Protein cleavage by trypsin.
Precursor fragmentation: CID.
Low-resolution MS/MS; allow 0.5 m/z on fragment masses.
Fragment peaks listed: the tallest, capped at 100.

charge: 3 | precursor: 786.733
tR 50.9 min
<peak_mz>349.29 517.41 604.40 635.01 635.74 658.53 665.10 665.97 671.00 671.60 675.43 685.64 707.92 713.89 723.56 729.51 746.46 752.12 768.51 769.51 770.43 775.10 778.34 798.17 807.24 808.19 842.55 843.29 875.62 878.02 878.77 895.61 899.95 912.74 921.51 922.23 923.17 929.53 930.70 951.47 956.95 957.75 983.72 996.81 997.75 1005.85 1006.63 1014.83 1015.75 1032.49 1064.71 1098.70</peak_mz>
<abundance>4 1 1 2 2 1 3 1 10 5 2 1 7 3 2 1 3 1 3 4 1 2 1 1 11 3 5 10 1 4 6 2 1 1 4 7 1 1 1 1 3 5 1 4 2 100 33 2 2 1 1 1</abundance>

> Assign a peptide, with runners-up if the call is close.
1. YGQPASAAGPEALLHTAYTNLGR | 99%

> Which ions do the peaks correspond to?
349.29 (b3); 671.00 (y20 3+); 746.46 (b8); 769.51 (y14-H2O 2+); 807.24 (y15 2+); 842.55 (y16 2+); 878.02 (y17 2+); 921.51 (y18 2+); 956.95 (y19 2+); 996.81 (y20-H2O 2+); 1005.85 (y20 2+)

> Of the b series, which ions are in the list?
b3 and b8.

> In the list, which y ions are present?
y15, y16, y17, y18, y19 and y20.